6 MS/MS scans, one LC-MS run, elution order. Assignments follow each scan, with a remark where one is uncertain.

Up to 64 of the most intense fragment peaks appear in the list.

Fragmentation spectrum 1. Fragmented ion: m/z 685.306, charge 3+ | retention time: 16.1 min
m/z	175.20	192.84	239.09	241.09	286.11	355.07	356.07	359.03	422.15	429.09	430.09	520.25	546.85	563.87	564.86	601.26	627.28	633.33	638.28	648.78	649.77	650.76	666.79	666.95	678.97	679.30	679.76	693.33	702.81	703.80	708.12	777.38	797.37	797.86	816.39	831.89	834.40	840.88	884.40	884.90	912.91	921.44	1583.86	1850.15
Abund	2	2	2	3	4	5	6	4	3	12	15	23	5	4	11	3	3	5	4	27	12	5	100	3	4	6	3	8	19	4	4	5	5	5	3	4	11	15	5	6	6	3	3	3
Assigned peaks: no assignments
Peptide: no confident match

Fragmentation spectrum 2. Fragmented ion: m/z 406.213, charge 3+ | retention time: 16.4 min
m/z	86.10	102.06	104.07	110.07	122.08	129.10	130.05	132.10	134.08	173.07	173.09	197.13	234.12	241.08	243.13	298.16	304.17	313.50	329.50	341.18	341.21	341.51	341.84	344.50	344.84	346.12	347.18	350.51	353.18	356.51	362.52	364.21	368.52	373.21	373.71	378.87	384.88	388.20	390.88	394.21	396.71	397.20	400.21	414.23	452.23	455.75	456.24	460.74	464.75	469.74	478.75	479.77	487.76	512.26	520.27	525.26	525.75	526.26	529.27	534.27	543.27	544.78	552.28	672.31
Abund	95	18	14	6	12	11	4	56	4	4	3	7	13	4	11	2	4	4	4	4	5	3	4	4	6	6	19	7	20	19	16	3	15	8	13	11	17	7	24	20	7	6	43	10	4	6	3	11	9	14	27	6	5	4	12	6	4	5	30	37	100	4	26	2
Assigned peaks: y1 at 132.10; b6^2+ at 414.23; b7^2+ at 478.75; b8^2+ at 543.27; y2-18 at 243.13; b2-18 at 241.08; b7-18^2+ at 469.74; b8-18^2+ at 534.27; a1 at 102.06; prec-18^3+ at 400.21; L/I immonium at 86.10
Peptide: EERRKQEEL
Match probability: 0.85
Competing matches: -
Bond coverage: 3 of 8

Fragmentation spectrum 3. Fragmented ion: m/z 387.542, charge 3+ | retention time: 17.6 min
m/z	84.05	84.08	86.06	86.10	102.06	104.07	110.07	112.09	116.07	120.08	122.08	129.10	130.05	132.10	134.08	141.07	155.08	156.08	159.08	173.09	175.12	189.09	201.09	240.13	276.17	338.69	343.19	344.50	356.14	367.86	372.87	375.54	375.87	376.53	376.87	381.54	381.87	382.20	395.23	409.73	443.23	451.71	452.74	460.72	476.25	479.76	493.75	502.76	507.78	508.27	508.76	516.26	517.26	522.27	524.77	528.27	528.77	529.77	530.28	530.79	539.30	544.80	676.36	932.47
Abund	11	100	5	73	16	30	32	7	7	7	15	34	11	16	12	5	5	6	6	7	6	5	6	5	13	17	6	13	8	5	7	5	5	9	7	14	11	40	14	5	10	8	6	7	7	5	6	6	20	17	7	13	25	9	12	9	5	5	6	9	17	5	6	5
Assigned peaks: no assignments
Peptide: no peptide assigned

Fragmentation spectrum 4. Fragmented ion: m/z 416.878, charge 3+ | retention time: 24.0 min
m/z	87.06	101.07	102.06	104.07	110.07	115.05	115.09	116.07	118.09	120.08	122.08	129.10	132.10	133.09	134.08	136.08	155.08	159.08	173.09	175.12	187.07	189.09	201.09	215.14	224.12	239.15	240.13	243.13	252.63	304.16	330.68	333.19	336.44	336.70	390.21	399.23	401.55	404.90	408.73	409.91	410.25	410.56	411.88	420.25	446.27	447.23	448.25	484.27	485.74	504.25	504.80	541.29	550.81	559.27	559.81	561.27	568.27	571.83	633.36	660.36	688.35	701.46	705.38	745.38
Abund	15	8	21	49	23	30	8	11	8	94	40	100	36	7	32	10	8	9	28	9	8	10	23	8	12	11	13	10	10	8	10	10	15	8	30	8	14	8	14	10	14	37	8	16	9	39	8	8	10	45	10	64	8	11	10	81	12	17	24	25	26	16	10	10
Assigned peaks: no assignments
Peptide: no peptide assigned

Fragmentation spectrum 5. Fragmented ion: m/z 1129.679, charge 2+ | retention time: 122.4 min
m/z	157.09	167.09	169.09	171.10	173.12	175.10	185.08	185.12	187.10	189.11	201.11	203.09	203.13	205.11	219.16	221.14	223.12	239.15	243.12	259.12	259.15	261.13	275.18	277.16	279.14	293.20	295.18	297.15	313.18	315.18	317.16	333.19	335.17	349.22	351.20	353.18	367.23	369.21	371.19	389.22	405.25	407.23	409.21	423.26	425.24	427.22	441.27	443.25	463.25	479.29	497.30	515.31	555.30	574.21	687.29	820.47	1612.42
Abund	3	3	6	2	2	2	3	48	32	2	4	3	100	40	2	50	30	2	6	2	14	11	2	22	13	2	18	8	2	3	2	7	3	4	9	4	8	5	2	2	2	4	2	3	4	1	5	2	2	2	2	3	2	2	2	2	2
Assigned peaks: no assignments
Peptide: no peptide assigned

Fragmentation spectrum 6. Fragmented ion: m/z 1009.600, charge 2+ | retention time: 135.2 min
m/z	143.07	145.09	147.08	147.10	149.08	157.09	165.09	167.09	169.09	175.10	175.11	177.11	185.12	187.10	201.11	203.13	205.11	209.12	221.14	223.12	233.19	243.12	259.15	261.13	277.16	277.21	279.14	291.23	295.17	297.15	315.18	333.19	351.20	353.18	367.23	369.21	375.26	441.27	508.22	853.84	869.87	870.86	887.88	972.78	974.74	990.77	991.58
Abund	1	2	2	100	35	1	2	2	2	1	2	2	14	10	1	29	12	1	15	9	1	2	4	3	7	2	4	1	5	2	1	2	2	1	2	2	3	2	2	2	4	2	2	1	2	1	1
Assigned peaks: no assignments
Peptide: no reliable match

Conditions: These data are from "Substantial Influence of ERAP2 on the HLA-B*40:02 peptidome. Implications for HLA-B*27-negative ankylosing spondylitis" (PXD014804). This one is from Homo sapiens. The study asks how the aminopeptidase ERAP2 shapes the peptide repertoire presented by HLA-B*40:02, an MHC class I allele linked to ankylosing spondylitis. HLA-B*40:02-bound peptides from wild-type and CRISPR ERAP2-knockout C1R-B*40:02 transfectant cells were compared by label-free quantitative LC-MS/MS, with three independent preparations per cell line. HLA class I peptides immunopurified from 1x10^9 cells with W6/32 antibody, eluted with 1% TFA, 5 kDa filtered; Reprosil C18-Aqua capillary column, 180 min 7-40% acetonitrile gradient, Q Exactive Plus data-dependent MS/MS. Sample conditions: strain: HMy2.C1R transfected with HLA-B*40:02; material: B lymphoblastoid cells; extract: HLA class I-bound peptides (W6/32 immunoaffinity, acid elution). Enzyme field: none; sample not digested. Fragmented by HCD.